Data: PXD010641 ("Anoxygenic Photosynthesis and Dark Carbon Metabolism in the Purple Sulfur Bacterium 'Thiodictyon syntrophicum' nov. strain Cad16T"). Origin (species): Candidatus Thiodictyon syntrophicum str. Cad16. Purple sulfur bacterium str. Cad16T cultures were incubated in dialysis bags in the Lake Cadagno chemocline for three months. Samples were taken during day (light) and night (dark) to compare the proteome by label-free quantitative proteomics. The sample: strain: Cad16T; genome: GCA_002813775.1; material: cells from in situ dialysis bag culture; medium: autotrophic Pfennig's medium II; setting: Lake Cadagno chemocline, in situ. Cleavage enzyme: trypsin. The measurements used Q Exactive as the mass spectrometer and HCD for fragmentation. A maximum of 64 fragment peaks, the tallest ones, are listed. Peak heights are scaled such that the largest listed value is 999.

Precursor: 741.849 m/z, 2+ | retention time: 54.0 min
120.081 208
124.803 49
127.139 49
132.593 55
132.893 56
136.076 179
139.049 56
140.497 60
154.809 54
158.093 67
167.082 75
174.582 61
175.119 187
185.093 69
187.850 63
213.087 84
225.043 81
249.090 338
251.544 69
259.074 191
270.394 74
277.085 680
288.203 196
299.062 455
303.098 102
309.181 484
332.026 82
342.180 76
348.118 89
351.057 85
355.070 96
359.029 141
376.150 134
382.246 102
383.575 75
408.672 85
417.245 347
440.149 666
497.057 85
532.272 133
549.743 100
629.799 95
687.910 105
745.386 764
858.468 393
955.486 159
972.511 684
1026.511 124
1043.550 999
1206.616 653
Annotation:
y1 +R: 175.119
y2 +I: 288.203
y3 +E: 417.245
y4 +D: 532.272
y6 +NV: 745.386
y7 +L: 858.468
y8 +N: 972.511
y9 +A: 1043.550
y10 +Y: 1206.616
b2 +M[+15.9949]E: 277.085
b3 +Y: 440.149
y1-NH3: 158.093
y8-NH3: 955.486
b2-CH4SO: 213.087
b2-H2O: 259.074
b3-CH4SO: 376.150
a2: 249.090
NLN internal: 342.180
Y immonium: 136.076
Sequences that fit:
1. M[+15.9949]EYANLNVDEIR - 99%
Mods: oxidation on M1 | Molecular formula: C62H99N17O23S | Calculated mass: 1481.6820 Da | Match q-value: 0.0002 | From protein: H-NS histone family protein (THSYN_07595, A0A2K8U5J4) | Protein positions: 1-12 | Species: Candidatus Thiodictyon | Measured neutral mass: 1481.683 Da | Order not shown by the fragments: M1-E2, N7-V8